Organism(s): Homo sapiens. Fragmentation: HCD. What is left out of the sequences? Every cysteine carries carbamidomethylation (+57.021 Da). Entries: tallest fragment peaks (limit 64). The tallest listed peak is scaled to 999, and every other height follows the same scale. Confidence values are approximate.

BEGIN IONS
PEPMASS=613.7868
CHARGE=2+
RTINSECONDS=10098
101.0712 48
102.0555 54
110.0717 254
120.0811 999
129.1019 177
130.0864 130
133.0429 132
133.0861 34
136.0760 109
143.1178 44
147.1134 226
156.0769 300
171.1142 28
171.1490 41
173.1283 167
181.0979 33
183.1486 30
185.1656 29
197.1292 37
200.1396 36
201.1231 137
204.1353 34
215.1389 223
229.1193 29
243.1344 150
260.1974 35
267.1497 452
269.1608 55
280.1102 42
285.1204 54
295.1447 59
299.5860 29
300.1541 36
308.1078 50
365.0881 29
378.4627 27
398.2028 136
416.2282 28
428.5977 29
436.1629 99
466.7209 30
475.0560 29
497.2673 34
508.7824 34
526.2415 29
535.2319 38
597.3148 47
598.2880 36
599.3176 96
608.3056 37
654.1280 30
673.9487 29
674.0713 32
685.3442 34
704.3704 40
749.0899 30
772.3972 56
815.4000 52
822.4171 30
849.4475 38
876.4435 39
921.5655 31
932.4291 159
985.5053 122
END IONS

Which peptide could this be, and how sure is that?
* FFCFQVLEH (confidence 0.99)

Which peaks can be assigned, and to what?
101.07 Q immonium
102.06 E immonium
110.07 H immonium
120.08 F immonium
133.04 C(cam) immonium
156.08 y_1
215.14 int LE-CO
243.13 int LE
267.15 a_2
280.11 int FC-CO
285.12 y_2
295.14 b_2
308.11 int FC
398.20 y_3
436.16 int CFQ
466.72 y_7^2
497.27 y_4
535.23 int CFQV
608.31 y_5-NH3
772.40 y_6
932.43 y_7

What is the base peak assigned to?
Ion: F immonium. m/z: 120.0811. Corresponds to the immonium ion of phenylalanine.

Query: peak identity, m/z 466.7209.
At m/z 466.7209 the ion is y_7^2, which denotes the last 7 residues (CFQVLEH), charge 2+.